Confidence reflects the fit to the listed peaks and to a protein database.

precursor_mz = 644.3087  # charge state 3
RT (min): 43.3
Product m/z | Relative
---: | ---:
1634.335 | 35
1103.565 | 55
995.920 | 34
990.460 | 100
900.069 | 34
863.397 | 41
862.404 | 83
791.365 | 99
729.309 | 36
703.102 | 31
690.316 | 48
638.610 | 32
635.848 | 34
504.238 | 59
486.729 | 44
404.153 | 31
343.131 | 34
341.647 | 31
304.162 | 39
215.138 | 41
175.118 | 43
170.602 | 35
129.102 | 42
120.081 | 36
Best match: LEEENNVLQATWAEER (high)
Molecular formula: C82H127N23O31
Monoisotopic mass: 1929.9068 Da
Explained intensity: 54%
Backbone bonds with an ion: 8 of 15
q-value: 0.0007
Source protein: Dynein regulatory complex subunit 4 (CELE_Y18D10A.11, Q9XW20)
Protein's organism: Caenorhabditis elegans
Order not shown by the fragments: L1-N6, V7-L8, A13-E14
Annotation: y1 = 175.118, a2 = 215.138, y2 = 304.162, y8-H2O 2+ = 486.729, y4 = 504.238, y5 = 690.316, b6 = 729.309, y6 = 791.365, y7 = 862.404, y8 = 990.460

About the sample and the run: The biological material was derived from Caenorhabditis elegans. The sample: material: embryos; treatment: heat stress (26 °C); extract: GFP-Trap immunoprecipitation. For digestion, trypsin was used. Data were collected with HCD fragmentation on Orbitrap Exploris 480.